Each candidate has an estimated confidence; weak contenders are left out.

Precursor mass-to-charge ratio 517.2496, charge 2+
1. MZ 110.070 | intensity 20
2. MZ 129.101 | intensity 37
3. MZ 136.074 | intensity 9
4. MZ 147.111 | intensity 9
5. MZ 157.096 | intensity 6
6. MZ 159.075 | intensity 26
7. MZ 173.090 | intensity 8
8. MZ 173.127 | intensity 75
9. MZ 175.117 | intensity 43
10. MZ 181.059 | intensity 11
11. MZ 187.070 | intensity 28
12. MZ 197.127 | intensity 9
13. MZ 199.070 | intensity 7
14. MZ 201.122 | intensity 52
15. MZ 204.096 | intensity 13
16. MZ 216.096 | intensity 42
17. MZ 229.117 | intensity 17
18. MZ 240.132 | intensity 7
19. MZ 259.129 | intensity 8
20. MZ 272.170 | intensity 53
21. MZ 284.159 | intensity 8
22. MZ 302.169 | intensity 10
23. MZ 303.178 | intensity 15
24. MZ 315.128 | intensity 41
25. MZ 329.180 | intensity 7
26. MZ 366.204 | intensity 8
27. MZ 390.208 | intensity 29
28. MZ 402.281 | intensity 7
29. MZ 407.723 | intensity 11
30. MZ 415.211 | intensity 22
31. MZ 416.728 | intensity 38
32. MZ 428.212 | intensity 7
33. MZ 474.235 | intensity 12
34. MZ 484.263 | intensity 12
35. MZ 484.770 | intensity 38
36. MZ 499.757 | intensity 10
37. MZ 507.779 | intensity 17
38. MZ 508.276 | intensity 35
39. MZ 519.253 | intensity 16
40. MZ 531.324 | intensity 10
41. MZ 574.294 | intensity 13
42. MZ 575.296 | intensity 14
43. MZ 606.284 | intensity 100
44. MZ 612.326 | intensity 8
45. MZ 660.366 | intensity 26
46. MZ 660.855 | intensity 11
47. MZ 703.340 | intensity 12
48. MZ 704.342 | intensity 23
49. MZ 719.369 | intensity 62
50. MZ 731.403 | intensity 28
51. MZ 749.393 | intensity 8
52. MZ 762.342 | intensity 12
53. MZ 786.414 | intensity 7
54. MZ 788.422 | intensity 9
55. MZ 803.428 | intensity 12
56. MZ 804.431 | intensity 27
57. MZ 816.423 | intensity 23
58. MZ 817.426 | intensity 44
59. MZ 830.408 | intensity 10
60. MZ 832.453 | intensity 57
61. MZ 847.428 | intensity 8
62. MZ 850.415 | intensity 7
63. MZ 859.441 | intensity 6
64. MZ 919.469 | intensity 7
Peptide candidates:
  DAQISEGASR (confident, 99%)
Precursor error: +1.0 ppm
Explained intensity: 32%
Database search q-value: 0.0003
Organism: Homo sapiens
Measured neutral mass: 1032.485 Da
Order taken from the database: D1-A2, G7-S9
Fragment ions: a2 159.075 | y1 175.117 | b2 187.070 | int. GAS 216.096 | b3 315.128 | int. QIS 329.180 | y4 390.208 | y8-H2O++ 415.211 | b4 428.212 | y5 519.253 | y6 606.284 | y7 719.369 | y8-NH3 830.408 | y8 847.428

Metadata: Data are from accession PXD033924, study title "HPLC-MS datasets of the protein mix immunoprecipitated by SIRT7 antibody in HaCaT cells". The sample analysed here came from Homo sapiens. Experimental condition: strain: HaCaT; material: keratinocyte cell lysate; medium: DMEM with 10% fetal bovine serum. Peptides were produced with trypsin as the protease. Instrument: Orbitrap Fusion, HCD.